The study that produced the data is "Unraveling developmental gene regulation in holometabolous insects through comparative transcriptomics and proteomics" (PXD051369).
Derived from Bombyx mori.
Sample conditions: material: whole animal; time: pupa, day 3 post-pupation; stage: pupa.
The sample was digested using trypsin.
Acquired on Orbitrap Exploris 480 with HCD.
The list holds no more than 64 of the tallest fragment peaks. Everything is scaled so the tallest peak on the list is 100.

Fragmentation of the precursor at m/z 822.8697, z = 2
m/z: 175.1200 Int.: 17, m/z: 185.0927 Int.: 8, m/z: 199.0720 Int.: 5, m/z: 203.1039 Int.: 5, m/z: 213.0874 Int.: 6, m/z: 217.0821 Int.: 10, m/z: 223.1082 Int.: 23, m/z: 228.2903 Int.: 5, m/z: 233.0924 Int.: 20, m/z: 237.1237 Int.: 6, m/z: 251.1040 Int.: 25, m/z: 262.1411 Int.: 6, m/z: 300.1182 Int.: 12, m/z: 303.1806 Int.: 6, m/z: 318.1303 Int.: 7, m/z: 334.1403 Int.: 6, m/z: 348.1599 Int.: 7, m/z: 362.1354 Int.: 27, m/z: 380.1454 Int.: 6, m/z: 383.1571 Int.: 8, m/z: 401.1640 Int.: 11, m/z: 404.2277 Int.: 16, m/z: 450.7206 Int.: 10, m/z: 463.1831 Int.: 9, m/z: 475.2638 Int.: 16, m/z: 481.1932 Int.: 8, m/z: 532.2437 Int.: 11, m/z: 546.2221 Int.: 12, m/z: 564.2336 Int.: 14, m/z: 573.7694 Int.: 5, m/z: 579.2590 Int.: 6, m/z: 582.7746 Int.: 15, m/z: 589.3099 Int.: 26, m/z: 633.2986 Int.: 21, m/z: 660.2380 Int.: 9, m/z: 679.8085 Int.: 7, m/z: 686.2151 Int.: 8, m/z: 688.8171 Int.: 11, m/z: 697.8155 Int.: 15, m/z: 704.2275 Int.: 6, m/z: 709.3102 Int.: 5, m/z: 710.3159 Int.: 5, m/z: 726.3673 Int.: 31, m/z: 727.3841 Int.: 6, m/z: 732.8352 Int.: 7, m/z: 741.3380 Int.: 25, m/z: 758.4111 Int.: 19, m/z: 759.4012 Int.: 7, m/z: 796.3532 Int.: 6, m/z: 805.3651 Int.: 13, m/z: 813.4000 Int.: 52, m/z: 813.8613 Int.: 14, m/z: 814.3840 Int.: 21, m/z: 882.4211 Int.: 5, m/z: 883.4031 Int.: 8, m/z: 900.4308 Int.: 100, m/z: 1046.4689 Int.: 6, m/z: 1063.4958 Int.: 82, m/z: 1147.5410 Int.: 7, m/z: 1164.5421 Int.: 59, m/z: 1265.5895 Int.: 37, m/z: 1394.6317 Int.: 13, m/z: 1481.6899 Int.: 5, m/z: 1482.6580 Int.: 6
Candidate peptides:
  YSETTYSSHNATQR | confident
Elemental formula: C68H101N21O27
Precursor mass error: +4.4 ppm
Intensity explained: 78%
Residues whose order the peaks leave open: none
Ion assignments:
mz,ion
175.1200,y1
303.1806,y2
404.2277,y3
475.2638,y4
589.3099,y5
726.3673,y6
813.4000,y7
900.4308,y8
450.7206,y8^2+
1063.4958,y9
1164.5421,y10
582.7746,y10^2+
1265.5895,y11
633.2986,y11^2+
1394.6317,y12
697.8155,y12^2+
741.3380,y13^2+
251.1040,b2
380.1454,b3
481.1932,b4
882.4211,y8-18
883.4031,y8-17
1046.4689,y9-17
573.7694,y10-18^2+
688.8171,y12-18^2+
233.0924,b2-18
362.1354,b3-18
463.1831,b4-18
564.2336,b5-18
223.1082,a2
813.8613,p-18^2+
185.0927,int(TT-18)
199.0720,int(SE-18)
203.1039,int(TT)
217.0821,int(SE)
300.1182,int(SET-18)
318.1303,int(SET)